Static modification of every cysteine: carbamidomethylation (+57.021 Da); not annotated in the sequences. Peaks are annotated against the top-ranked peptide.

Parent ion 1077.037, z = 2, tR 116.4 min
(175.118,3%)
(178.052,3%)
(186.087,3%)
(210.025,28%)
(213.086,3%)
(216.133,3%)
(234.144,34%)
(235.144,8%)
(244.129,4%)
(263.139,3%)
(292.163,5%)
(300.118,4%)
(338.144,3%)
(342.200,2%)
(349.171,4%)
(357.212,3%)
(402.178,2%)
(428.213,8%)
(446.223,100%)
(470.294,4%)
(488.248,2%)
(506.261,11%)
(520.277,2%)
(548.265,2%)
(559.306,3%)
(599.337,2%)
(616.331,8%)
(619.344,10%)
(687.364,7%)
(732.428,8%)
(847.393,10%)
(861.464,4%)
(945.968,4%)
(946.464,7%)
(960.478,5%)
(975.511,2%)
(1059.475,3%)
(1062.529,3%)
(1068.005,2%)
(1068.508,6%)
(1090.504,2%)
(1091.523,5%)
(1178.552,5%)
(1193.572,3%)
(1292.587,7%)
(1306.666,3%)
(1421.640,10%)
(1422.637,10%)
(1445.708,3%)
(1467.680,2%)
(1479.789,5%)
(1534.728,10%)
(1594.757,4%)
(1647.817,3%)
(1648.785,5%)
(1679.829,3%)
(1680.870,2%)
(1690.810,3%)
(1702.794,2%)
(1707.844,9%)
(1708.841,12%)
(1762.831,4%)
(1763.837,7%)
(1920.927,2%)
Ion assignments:
- y2 +SK, 234.144
- y3 +D, 349.171
- y4 +P, 446.223
- y5 +I, 559.306
- y6 +G, 616.331
- y7 +A, 687.364
- y8 +C, 847.393
- y9 +L, 960.478
- y10 +M, 1091.523
- y11 +S, 1178.552
- y12 +N, 1292.587
- y13 +E, 1421.640
- y14 +L, 1534.728
- y15 +L, 1647.817
- y16 +D, 1762.831
- y17^2 +K, 945.968
- b2 +VY, 263.139
- b4 +KD, 506.261
- b5 +L, 619.344
- b6 +L, 732.428
- b7 +E, 861.464
- b8 +N, 975.511
- b11 +SML, 1306.666
- b14 +CAG, 1594.757
- b15 +I, 1707.844
- y2-H2O, 216.133
- y4-H2O, 428.213
- b4-H2O, 488.248
- b15-NH3, 1690.810
- a2, 235.144
- precursor-NH3^2, 1068.508
- int PD, 213.086
- int KD, 244.129
- int YK, 292.163
- int PDS, 300.118
- int DLL, 342.200
- int KDL, 357.212
- int LCAG, 402.178
- int KDLL, 470.294
- int YKDL, 520.277
- y17^2 isotope, 946.464
- y13 isotope, 1422.637
- b15 isotope, 1708.841
- y16 isotope, 1763.837
Rank 1: VYKDLLENSMLCAGIPDSK (prob. 99%)
Modifications: only the fixed ones
Theoretical neutral mass: 2152.0544 Da
Matched intensity: 82%
Cleavages seen: 16 of 18
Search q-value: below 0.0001
From protein: Kallikrein-7 (KLK7, P49862)
Protein positions: 179-197
Taxon: Homo sapiens
Residues the ladder does not order: V1-Y2, S18-K19

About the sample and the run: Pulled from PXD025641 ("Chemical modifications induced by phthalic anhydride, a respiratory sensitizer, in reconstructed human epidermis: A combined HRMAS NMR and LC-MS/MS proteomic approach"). Source organism: Homo sapiens. Experimental condition: material: reconstructed human epidermis. The peptides come from proteins digested with trypsin. The measurements were made on Q Exactive HF.